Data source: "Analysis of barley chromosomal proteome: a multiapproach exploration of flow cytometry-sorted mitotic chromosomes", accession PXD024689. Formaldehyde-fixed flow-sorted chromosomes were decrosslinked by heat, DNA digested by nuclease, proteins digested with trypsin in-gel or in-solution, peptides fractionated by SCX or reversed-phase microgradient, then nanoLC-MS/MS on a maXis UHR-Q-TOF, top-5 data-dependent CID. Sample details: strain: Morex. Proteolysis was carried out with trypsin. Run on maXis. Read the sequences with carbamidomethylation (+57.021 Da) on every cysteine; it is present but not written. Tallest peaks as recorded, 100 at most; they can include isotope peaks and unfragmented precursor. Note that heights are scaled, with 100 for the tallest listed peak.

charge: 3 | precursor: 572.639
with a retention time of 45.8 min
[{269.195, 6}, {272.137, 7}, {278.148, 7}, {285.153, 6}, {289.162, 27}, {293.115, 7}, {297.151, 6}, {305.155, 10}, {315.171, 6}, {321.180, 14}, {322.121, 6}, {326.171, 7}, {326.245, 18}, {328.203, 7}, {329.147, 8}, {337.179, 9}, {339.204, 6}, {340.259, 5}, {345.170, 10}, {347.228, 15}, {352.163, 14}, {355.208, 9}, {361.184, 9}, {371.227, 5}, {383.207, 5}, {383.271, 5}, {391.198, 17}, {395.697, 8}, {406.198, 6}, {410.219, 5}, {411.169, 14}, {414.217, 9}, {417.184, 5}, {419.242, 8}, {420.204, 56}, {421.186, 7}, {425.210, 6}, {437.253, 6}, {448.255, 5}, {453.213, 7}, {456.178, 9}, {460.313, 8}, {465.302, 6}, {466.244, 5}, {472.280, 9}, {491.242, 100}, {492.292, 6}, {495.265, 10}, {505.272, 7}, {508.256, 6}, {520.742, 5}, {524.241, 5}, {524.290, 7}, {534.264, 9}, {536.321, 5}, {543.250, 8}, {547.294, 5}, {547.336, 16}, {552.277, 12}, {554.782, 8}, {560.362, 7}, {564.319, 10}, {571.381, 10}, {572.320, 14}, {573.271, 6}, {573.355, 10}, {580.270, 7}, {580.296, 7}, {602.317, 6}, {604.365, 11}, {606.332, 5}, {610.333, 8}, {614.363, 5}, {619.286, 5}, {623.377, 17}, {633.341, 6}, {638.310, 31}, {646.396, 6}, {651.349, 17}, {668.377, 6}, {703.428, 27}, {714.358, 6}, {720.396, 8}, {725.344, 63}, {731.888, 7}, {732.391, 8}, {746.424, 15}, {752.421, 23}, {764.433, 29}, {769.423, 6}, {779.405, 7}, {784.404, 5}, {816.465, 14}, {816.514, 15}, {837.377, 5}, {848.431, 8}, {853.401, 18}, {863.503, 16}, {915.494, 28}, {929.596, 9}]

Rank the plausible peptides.
VLVDHSIVQSFAMGGR, 99%

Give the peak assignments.
272.137 y3-NH3 | 289.162 y3 | 352.163 VDH internal | 420.204 y4 | 437.253 HSIV internal | 453.213 DHSI internal | 491.242 y5 | 536.321 a5 | 564.319 b5 | 633.341 b6-H2O | 638.310 y6 | 651.349 b6 | 725.344 y7 | 746.424 b7-H2O | 764.433 b7 | 853.401 y8 | 863.503 b8

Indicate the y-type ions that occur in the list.
y3, y4, y5, y6, y7 and y8.

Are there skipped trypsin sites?
None present.